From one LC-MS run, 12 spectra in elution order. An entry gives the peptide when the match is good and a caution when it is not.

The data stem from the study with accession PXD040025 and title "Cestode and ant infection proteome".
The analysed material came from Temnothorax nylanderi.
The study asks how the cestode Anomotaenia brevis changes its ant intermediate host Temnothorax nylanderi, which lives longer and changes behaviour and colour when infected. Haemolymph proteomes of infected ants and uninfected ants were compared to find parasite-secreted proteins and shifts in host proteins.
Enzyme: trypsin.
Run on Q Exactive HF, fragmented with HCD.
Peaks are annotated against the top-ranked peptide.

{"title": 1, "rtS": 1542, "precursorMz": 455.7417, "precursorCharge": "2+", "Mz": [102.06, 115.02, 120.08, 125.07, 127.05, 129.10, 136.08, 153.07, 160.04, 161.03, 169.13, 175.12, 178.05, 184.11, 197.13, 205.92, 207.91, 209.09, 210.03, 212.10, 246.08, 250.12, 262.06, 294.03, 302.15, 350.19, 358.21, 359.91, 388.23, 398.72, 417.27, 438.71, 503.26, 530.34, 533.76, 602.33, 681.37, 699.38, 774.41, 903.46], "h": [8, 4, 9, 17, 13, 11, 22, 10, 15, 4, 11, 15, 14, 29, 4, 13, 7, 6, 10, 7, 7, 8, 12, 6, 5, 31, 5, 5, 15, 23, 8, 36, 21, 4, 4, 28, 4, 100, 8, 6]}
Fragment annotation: y1 +R (175.12); y3 +NV (388.23); y4 +D (503.26); y5 +V (602.33); y6 +P (699.38); y6++ (350.19); y7++ +P (398.72); b2 +NP (212.10); y6-H2O (681.37); a2 (184.11); internal PV-CO (169.13); internal PV (197.13)
Proposed sequence: NPPVDNVR [99%]
Monoisotopic mass: 909.4668 Da
Precursor mass error: +2.2 ppm
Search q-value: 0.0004
Order not shown by the fragments: N6-V7

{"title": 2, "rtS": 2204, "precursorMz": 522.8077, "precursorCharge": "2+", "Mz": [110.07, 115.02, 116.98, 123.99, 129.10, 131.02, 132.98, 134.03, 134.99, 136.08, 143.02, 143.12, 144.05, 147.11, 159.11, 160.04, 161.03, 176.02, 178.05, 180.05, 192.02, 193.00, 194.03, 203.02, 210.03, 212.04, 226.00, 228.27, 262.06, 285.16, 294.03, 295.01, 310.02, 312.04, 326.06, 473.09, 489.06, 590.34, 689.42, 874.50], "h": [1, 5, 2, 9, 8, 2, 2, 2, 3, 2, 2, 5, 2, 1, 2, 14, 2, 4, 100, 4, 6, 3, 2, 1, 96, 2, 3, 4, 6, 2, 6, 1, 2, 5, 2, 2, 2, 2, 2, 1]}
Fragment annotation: y1 +K (147.11); y6 (689.42); y8 +NA (874.50); b3 +GLN (285.16); y1-H2O (129.10); a2 (143.12)
Proposed sequence: GLNAVSDLKK [90%]
Monoisotopic mass: 1043.5975 Da
Precursor mass error: +3.2 ppm
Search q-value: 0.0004
Order not shown by the fragments: G1-L2, V5-K9

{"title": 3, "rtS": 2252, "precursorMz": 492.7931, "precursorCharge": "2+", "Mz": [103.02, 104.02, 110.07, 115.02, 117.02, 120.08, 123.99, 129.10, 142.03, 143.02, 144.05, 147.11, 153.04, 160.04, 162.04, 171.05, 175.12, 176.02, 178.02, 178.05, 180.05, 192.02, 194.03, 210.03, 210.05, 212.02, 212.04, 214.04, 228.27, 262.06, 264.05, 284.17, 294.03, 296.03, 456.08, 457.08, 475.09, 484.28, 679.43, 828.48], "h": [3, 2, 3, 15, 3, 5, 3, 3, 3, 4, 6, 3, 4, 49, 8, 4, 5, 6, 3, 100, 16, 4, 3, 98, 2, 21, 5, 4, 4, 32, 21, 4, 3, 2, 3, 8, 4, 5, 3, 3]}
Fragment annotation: y1 +R (175.12); y8 (828.48); b7 (679.43); precursor-NH3++ (484.28)
Proposed sequence: RVVVPGAMR [90%]
Monoisotopic mass: 983.5699 Da
Precursor mass error: +1.8 ppm
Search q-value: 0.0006
Order not shown by the fragments: V2-A7

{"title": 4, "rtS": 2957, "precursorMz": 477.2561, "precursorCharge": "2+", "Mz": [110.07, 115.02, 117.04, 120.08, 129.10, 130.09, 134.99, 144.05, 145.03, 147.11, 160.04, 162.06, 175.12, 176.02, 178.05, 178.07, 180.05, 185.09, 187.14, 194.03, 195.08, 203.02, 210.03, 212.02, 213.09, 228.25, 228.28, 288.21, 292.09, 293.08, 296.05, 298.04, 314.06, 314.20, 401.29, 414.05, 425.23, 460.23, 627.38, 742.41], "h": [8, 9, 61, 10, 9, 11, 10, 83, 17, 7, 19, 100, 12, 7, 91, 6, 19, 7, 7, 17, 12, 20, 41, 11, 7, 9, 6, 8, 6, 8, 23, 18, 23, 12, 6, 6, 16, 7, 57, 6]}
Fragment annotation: y1 +R (175.12); y2 +L (288.21); y3 +I (401.29); y5 +PE (627.38); y5++ (314.20); y6 +D (742.41); b2-NH3 (195.08)
Proposed sequence: NPDPEILR [90%]
Monoisotopic mass: 952.4978 Da
Precursor mass error: -0.2 ppm
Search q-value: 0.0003
Protein match: Ribokinase (DBV15_09051, A0A4S2JV57)
Order not shown by the fragments: N1-P2, P4-E5

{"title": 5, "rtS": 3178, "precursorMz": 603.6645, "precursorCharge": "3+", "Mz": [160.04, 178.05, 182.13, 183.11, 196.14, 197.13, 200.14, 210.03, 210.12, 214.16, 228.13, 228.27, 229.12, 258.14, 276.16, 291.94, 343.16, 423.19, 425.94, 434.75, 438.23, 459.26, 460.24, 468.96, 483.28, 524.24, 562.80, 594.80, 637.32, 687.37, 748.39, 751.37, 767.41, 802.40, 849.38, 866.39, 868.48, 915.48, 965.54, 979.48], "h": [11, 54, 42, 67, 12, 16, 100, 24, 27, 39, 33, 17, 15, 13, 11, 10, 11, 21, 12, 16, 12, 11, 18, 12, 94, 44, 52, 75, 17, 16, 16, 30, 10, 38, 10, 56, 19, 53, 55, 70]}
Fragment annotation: y7 (748.39); y14++ (767.41); y2-NH3 (258.14)
Proposed sequence: FKTESKLNLGDTLSQK [60%]
Likely co-fragmented peptide: QVLDNLTM(ox)EK (2+), giving b2 (228.13); y3 (423.19); y4 (524.24); y5 (637.32); y6 (751.37); y7 (866.39); y8 (979.48)

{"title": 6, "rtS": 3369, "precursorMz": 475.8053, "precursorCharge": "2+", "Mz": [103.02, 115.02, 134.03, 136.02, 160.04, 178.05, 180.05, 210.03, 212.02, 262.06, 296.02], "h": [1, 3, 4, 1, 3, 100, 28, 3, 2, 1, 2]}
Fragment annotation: no assignments
Proposed sequence: VLIILHDK [60%]

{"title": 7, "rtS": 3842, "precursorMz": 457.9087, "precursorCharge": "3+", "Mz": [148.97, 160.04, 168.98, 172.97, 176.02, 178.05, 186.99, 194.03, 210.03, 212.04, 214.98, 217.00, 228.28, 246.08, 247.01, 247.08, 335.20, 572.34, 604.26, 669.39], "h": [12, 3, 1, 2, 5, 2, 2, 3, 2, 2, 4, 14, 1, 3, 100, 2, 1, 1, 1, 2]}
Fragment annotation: y5 (572.34); y6 +P (669.39); y6++ (335.20); b5 (604.26)
Proposed sequence: HSTMFVPPLSQK [90%]
Monoisotopic mass: 1370.7017 Da
Precursor mass error: +1.9 ppm
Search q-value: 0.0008
Protein match: Spermine oxidase (DBV15_09701, A0A4S2L5M0)
Order not shown by the fragments: H1-F5, P8-K12

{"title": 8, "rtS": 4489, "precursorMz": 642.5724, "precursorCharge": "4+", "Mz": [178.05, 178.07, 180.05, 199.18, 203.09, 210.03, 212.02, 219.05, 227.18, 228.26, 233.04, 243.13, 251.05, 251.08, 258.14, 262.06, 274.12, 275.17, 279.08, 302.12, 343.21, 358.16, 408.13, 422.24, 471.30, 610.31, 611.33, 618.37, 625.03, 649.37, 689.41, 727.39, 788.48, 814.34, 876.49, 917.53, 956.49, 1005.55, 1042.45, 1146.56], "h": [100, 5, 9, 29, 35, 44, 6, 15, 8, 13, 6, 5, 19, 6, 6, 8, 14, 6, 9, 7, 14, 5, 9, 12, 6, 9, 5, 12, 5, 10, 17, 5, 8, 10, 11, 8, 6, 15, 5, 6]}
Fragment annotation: y3 +PAR (343.21); y4 +K (471.30); y5 +F (618.37); y6 +A (689.41); y7 +V (788.48); y8 +E (917.53); y13++ (727.39); b2 +IL (227.18); a2 (199.18)
Proposed sequence: ILDWENNQTHQDGVEVAFKPAR [90%]
Monoisotopic mass: 2566.2564 Da
Precursor mass error: +1.6 ppm
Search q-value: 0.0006
Protein match: Cytoplasmic aconitate hydratase (DBV15_07505, A0A4S2JPB6)
Order not shown by the fragments: D3-T9, H10-V14, P20-R22
Likely co-fragmented peptide: M(ox)MENINLFQK (2+), giving y2 (275.17); b2 (279.08); b3 (408.13); y3 (422.24); y5 (649.37); y7 (876.49)

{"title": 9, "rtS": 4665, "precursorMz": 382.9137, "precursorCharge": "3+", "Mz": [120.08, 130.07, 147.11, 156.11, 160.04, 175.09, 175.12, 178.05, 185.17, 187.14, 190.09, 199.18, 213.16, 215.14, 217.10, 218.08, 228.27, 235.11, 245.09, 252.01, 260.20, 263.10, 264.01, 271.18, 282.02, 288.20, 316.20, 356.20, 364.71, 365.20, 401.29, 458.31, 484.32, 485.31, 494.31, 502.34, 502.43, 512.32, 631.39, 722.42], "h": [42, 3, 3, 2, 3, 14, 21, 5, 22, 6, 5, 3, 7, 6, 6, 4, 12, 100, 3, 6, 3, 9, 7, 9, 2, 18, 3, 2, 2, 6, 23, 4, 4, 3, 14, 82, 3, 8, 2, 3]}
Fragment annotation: y1 +K (147.11); y2 +I (260.20); y4 +PH (494.31); y6 +ID (722.42); b2 +LV (213.16); a2 (185.17)
Proposed sequence: LVVIIDPHIK [90%]
Monoisotopic mass: 1145.7172 Da
Precursor mass error: +1.8 ppm
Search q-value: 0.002
Order not shown by the fragments: L1-V2, V3-I4, I5-D6, P7-H8

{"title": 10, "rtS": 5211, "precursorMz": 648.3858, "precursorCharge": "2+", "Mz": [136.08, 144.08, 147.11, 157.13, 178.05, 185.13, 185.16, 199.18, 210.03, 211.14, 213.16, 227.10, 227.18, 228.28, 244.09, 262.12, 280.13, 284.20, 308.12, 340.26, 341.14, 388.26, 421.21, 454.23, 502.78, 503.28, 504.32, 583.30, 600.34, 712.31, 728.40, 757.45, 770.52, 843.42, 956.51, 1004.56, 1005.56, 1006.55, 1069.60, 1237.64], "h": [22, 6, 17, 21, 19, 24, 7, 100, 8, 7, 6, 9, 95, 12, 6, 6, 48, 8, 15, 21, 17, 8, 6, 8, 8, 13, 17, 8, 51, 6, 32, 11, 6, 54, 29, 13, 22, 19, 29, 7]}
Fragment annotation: y1 +K (147.11); y3 +QL (388.26); y4 +D (503.28); y5 +P (600.34); y7 +GA (728.40); y8 +D (843.42); y9 +I (956.51); y10 +L (1069.60); b2 +LI (227.18); b3 +L (340.26); a2 (199.18); internal DQ (244.09); internal PDQ (341.14); internal PDQL (454.23)
Proposed sequence: LILIDGAPDQLK [50%]; or LILIDGAPDQIK [50%]
The sequence fits with Ile and with Leu.

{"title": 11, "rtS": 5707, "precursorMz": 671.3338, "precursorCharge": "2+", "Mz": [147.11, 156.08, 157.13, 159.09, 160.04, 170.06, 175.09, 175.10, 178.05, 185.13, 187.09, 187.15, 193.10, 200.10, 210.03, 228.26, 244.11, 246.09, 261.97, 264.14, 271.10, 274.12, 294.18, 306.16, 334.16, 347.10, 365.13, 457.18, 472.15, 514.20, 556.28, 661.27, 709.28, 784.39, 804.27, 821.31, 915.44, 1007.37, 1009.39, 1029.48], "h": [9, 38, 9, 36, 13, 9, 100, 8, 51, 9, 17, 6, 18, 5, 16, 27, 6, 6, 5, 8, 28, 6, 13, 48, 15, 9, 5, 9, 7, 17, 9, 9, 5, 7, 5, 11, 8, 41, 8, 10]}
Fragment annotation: y1 +K (147.11); y2 +F (294.18); y4 +FD (556.28); y6 +DI (784.39); y7 +M (915.44); y8 +N (1029.48); b2 +IA (185.13); a2 (157.13)
Proposed sequence: IAQNMDIFDFK [90%]
Monoisotopic mass: 1340.6435 Da
Precursor mass error: +7.1 ppm
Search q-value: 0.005
Order not shown by the fragments: I1-A2, D6-I7, F8-D9

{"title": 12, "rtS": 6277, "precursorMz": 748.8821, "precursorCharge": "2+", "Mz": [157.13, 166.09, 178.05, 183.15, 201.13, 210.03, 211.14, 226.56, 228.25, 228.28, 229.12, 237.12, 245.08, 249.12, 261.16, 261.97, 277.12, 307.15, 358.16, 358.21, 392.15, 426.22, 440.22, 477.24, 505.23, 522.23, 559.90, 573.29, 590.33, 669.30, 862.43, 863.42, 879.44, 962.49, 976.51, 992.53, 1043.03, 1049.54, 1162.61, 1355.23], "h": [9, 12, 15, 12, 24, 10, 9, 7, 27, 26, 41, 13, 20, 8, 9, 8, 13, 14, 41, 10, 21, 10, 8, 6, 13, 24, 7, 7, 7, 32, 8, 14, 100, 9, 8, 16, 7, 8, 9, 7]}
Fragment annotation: y2 +C(cam)K (307.15); y4 +SQ (522.23); y5 +F (669.30); y7 +PI (879.44); y7++ (440.22); y8 +L (992.53); b2 +LD (229.12); b3 +E (358.16); b4 +F (505.23); a2 (201.13); a4 (477.24); internal LP-CO (183.15); internal LP (211.14); internal DE (245.08); internal EF-CO (249.12); internal EF (277.12); internal FLP (358.21); internal DEF (392.15)
Proposed sequence: LDEFLPIFSQC(cam)K [90%]
Monoisotopic mass: 1495.7381 Da
Precursor mass error: +7.7 ppm
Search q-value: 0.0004
Order not shown by the fragments: L1-D2, P6-I7, S9-Q10, C11-K12